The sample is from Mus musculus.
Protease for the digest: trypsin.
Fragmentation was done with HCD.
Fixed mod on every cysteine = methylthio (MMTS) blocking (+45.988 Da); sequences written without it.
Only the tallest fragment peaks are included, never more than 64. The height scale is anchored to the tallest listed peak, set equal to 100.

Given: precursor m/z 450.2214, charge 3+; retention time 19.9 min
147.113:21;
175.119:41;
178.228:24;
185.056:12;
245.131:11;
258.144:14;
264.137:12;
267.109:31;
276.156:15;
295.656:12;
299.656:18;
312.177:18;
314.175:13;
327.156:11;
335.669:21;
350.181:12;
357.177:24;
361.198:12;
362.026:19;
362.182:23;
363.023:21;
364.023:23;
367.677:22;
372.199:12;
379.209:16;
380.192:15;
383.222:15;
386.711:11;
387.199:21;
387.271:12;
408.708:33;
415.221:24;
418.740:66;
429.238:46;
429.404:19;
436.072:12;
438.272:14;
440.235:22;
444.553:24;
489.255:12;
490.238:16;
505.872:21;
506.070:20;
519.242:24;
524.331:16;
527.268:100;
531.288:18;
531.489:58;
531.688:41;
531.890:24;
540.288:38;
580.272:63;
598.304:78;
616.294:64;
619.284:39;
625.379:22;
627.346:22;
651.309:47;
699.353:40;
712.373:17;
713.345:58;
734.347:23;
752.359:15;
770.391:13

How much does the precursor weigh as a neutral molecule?
The expression (m/z − 1.00728) × 3 evaluates to 1347.642 Da.

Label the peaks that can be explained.
147.113 (y1 +K) | 276.156 (y2 +E) | 519.242 (y4 +NE) | 616.294 (y5 +P) | 713.345 (y6 +P) | 357.177 (y6(2+)) | 379.209 (b3 +QIH) | 258.144 (y2-H2O) | 361.198 (b3-H2O) | 362.182 (b3-NH3) | 489.255 (b4-H2O) | 490.238 (b4-NH3) | 245.131 (b4-H2O(2+)) | 619.284 (b5-NH3)

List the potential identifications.
QIHQEPPNEEK (0.99)

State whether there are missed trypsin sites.
Zero missed sites.

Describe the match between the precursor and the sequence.
m/z calculated: 450.2212. Resulting error: +0.4 ppm.